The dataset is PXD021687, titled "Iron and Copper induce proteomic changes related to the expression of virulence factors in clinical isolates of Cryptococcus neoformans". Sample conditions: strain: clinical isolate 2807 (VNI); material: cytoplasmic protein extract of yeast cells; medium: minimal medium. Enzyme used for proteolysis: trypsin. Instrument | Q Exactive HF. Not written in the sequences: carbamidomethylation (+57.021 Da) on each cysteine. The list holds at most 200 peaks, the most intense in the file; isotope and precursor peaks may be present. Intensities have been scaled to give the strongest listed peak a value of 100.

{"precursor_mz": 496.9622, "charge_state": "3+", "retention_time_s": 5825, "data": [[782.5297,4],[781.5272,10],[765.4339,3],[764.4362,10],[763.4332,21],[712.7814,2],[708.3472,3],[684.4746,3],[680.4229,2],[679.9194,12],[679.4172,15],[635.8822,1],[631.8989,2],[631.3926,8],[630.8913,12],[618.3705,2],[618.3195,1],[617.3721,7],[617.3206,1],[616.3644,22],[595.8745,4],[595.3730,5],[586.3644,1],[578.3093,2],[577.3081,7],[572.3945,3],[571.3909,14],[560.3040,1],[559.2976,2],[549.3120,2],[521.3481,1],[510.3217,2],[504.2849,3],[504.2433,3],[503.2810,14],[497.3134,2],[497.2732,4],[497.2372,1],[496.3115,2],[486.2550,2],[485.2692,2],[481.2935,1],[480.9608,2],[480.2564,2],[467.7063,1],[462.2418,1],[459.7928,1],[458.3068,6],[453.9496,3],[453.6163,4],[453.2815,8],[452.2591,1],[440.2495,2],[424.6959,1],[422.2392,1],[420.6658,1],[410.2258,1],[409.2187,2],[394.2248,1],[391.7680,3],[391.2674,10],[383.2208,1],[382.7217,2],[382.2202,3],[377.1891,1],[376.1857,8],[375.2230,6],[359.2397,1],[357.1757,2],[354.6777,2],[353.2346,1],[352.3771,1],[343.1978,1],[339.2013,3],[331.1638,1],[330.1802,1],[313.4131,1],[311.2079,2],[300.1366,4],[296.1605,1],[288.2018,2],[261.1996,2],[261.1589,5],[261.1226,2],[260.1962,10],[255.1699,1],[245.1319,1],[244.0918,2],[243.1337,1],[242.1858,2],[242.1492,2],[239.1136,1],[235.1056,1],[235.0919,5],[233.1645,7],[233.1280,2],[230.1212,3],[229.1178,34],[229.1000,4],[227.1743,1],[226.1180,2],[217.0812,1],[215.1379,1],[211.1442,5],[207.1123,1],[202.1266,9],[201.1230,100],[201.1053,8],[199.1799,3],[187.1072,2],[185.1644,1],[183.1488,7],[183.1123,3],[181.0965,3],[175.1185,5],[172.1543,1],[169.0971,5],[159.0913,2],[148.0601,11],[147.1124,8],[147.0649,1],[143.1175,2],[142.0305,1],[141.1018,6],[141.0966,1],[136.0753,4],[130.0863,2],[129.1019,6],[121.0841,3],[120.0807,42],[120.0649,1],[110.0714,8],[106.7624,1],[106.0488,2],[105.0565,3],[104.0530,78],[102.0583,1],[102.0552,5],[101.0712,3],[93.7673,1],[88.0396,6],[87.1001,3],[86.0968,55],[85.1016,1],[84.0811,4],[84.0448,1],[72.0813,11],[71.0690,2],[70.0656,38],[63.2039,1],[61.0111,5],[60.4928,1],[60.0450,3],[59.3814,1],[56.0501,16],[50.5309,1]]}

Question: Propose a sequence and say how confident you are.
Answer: MPAGLTHPILGLLR [secure, 99%]

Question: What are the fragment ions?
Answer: imm P at 70.0656, imm P 13C at 71.0690, imm L/I at 86.0968, imm L/I 13C at 87.1001, imm M at 104.0530, imm M 13C at 105.0565, imm H at 110.0714, y1 at 175.1185, a2 at 201.1053, int PAG at 226.1180, b2 at 229.1000, int AGL at 242.1492, y2 at 288.2018, b3 at 300.1366, int PAGL at 339.2013, int AGLT at 343.1978, b7^2+ at 354.6777, y7^2+ at 391.2674, y7^2+ 13C at 391.7680, int GLTH at 409.2187, int GLTH 13C at 410.2258, int PAGLT at 440.2495, y13^3+ at 453.2815, y13^3+ 13C at 453.6163, y13^3+ 13C2 at 453.9496, y4 at 458.3068, y8^2+ at 459.7928, y9^2+ at 510.3217, y5 at 571.3909, y5 13C at 572.3945, int PAGLTH at 577.3081, int PAGLTH 13C at 578.3093, y11-18^2+ at 586.3644, y11^2+ at 595.3730, y11^2+ 13C at 595.8745, y12^2+ at 630.8913, y12^2+ 13C at 631.3926, y12^2+ 13C2 at 631.8989, y13^2+ at 679.4172, y13^2+ 13C at 679.9194, y13^2+ 13C2 at 680.4229, y6 at 684.4746, b7 at 708.3472, y7 at 781.5272, y7 13C at 782.5297